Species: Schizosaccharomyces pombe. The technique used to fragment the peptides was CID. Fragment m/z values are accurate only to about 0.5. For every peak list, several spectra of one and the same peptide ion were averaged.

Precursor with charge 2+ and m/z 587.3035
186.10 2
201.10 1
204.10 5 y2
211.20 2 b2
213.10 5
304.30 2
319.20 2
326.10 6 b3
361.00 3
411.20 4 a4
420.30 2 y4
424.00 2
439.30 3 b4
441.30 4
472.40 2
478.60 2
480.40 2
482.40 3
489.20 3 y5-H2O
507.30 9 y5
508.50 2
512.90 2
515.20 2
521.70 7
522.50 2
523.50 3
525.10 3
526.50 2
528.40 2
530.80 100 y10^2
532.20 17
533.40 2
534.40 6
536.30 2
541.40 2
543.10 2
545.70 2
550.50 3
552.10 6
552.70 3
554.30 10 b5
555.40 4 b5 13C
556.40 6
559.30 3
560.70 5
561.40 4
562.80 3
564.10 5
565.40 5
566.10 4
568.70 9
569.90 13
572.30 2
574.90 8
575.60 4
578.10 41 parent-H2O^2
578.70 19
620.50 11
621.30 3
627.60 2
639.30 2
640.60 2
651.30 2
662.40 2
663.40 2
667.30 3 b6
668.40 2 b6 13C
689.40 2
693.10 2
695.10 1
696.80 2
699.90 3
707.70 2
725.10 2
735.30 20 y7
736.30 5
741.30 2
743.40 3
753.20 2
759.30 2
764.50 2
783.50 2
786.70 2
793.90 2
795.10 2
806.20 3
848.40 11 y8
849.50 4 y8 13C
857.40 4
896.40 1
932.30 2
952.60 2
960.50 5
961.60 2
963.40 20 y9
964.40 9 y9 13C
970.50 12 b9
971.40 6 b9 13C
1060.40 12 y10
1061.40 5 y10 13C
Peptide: IPDIDISTDGK (prob. 99%)
Formula: C50H84N12O20 | Share of listed intensity explained: 52% | Bond coverage: 8 of 10 | Order taken from the database: T8-D9, G10-K11